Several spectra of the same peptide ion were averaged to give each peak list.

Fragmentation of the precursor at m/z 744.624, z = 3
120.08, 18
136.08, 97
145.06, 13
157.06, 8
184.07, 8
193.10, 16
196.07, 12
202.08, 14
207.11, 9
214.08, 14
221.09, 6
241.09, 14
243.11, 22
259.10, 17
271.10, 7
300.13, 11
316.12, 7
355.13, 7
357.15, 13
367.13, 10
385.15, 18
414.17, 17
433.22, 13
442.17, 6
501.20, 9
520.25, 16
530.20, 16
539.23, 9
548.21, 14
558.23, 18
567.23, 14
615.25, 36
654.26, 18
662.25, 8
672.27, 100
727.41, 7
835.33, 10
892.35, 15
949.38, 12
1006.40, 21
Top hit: GGSGGSYGGGSGSGGGSGGGYGGGSGGGHS, 0.99
Molecular formula: C85H122N32O40
Calculated monoisotopic mass: 2230.8496 Da
Explained intensity: 76%
Bonds covered: 15 of 29
From protein: Keratin, type I cytoskeletal 9 (KRT9, P35527)
Residues: 514-543
Organism: Homo sapiens
Order not fixed by the main ion series: G1-S3, S6-S17, H29-S30
Ion assignments:
  243.11 y2
  300.13 y3
  357.15 y4
  414.17 y5
  501.20 y6
  558.23 y7
  615.25 y8
  672.27 y9
  835.33 y10
  892.35 y11
  949.38 y12
  1006.40 y13
  202.08 b3
  259.10 b4
  316.12 b5
  654.26 y9-H2O
  184.07 b3-H2O
  241.09 b4-H2O
  385.15 b6-H2O
  548.21 b7-H2O
  662.25 b9-H2O
  145.06 int(GS)
  193.10 int(YG-CO)
  221.09 int(YG)
  136.08 immonium Y

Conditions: Sampled organism(s): Homo sapiens. Peptide fragmentation: HCD.